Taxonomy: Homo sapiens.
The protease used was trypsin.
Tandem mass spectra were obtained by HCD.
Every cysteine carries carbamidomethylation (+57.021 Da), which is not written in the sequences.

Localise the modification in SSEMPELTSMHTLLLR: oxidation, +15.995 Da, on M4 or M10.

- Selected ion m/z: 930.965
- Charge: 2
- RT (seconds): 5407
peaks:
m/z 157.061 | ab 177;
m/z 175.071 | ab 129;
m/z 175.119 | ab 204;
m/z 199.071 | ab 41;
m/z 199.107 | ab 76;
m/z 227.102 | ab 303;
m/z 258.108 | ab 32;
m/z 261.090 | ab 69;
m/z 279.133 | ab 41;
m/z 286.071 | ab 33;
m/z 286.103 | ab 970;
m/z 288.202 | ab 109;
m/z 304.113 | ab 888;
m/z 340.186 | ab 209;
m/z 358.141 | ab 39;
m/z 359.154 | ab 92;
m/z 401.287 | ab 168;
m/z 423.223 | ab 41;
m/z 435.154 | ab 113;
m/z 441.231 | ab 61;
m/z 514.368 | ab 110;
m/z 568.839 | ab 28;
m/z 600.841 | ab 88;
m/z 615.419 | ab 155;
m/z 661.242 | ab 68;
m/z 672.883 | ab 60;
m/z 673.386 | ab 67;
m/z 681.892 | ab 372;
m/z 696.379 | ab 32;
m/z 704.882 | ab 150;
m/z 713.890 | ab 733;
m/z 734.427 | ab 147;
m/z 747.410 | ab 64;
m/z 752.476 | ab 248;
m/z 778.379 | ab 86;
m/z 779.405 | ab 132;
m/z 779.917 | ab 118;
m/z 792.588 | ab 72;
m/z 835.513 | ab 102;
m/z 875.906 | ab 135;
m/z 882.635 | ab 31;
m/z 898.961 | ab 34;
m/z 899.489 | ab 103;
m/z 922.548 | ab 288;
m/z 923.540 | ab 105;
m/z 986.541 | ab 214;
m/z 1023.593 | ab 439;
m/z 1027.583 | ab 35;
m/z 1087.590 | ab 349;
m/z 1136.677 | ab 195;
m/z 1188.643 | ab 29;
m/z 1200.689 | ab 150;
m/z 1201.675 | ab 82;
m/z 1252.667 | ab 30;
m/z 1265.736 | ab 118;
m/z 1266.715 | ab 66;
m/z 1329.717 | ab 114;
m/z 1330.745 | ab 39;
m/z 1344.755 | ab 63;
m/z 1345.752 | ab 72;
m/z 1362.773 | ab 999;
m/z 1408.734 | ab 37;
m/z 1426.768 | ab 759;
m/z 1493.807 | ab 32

Compatible with y12²⁺ at 713.890, y9 at 1087.590 and y12 at 1426.768: M10. Not compatible: M4. Site: M10. Peptide: SSEMPELTSM[+15.9949]HTLLLR.

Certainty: confident
Peak identities:
175.119	y1
288.202	y2
401.287	y3
514.368	y4
615.419	y5
752.476	y6
986.541	y8
1087.590	y9
600.841	y10²⁺
1329.717	y11
1426.768	y12
713.890	y12²⁺
779.405	y13²⁺
175.071	b2
304.113	b3
435.154	b4
661.242	b6
835.513	y7-CH4SO
922.548	y8-CH4SO
1023.593	y9-CH4SO
1136.677	y10-CH4SO
568.839	y10-CH4SO²⁺
1362.773	y12-CH4SO
681.892	y12-CH4SO²⁺
704.882	y12-H2O²⁺
1493.807	y13-CH4SO
747.410	y13-CH4SO²⁺
157.061	b2-H2O
286.103	b3-H2O
898.961	parent-CH4SO²⁺
199.107	PE-CO internal
227.102	PE internal
261.090	EM internal
340.186	PEL internal
358.141	EMP internal
441.231	PELT internal